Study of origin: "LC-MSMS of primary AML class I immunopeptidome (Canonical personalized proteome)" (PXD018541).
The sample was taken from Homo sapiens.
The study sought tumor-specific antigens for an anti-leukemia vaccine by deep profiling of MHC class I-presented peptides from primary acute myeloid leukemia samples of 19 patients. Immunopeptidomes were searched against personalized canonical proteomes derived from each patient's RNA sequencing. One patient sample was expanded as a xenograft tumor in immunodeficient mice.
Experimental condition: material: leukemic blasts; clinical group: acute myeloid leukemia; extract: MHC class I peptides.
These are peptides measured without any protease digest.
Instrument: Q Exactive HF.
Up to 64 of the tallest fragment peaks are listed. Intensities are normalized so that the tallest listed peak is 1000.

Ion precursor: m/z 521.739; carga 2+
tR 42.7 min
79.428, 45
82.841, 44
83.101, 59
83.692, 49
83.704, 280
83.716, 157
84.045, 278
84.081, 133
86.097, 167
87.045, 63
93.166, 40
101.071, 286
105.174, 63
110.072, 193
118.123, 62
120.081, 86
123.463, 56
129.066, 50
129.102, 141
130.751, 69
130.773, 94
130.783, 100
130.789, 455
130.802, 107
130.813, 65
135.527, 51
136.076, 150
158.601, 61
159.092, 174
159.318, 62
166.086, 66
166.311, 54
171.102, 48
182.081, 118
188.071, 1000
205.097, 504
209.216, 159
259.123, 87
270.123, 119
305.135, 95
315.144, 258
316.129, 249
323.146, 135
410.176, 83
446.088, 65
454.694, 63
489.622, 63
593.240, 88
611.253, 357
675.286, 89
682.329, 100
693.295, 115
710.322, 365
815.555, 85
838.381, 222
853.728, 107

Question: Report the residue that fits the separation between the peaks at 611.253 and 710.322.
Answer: Peak-to-peak difference 99.069; matches valine (V), residue mass 99.068.

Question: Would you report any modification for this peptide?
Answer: No, none.

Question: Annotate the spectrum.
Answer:
- 84.045: imm Q-NH3
- 101.071: imm Q
- 110.072: imm H
- 159.092: imm W
- 205.097: y1+
- 305.135: b3-H2O+
- 315.144: y2-H2O+
- 316.129: y2-NH3+
- 323.146: b3+
- 410.176: b4+
- 593.240: b6-H2O+
- 611.253: b6+
- 682.329: a7+
- 693.295: b7-NH3+
- 710.322: b7+
- 838.381: b8+

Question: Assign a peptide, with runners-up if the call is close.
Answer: GQHSSNVQW, secure

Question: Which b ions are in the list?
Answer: b3, b4, b6, b7 and b8.

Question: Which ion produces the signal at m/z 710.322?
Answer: Peak m/z 710.322 -> b7+: the first 7 residues (GQHSSNV), charge 1+.

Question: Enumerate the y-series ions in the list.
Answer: y1.

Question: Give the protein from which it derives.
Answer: E3 SUMO-protein ligase RanBP2 (RANBP2, P49792), residues 301 to 309.